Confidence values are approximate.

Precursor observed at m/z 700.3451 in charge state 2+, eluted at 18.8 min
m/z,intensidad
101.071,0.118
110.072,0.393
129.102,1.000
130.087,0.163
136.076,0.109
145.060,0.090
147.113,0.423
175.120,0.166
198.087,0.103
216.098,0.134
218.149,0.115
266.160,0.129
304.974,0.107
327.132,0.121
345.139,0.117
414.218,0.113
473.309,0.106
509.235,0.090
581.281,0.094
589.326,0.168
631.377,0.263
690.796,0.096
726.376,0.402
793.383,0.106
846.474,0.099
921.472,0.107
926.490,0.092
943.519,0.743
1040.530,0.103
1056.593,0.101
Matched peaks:
m/z 147.113: y1
m/z 218.149: y2
m/z 726.376: y6
m/z 926.490: y8
m/z 1040.530: y9
m/z 145.060: b2
m/z 129.102: y1-H2O
m/z 130.087: y1-NH3
m/z 509.235: internal HEEL
m/z 101.071: imm(Q)
m/z 110.072: imm(H)
Proposed peptide: GSSQNTVHEELAK
Match probability: 99%
Also possible: none
Molecular formula: C57H94N18O23
Monoisotopic mass: 1398.6739 Da
Explained intensity: 50%
Backbone bonds with an ion: 6 of 12
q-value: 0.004
Organism: Dreissena polymorpha
Observed mass: 1398.676 Da
Stretches of unproven order: G1-S2, S3-Q4, T6-V7, H8-L11

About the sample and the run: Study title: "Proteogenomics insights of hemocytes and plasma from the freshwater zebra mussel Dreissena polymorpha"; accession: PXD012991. Derived from Dreissena polymorpha. The protease here was trypsin. Instrument = Q Exactive.